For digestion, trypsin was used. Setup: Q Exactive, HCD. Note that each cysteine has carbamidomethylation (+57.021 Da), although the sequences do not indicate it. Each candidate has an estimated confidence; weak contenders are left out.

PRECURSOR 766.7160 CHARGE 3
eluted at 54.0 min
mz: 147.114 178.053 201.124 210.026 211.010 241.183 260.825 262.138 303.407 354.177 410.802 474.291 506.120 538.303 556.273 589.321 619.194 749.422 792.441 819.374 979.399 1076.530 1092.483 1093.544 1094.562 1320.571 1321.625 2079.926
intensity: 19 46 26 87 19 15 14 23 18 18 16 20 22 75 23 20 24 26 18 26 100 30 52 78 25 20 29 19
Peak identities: 147.114: y1 +K, 262.138: y2 +D, 474.291: y4 +LV, 589.321: y5 +D, 819.374: y7 +DD, 979.399: y8 +C, 1092.483: y9 +I, 538.303: b6, 792.441: b8 +PR(+0.98), 1093.544: b11 +SVD, 1076.530: b20++, 354.177: internal PAGQ, 506.120: internal CDDD, 556.273: internal PR(+0.98)SVD
Best candidate: APAGQLPR(+0.98)SVDIICDDDLVDK
Estimated confidence: 0.90
Lower-ranked matches: none close
Theoretical neutral mass: 2297.1209 Da | Error: +2.3 ppm | Intensity explained: 58% | Backbone bonds with an ion: 10 of 20 | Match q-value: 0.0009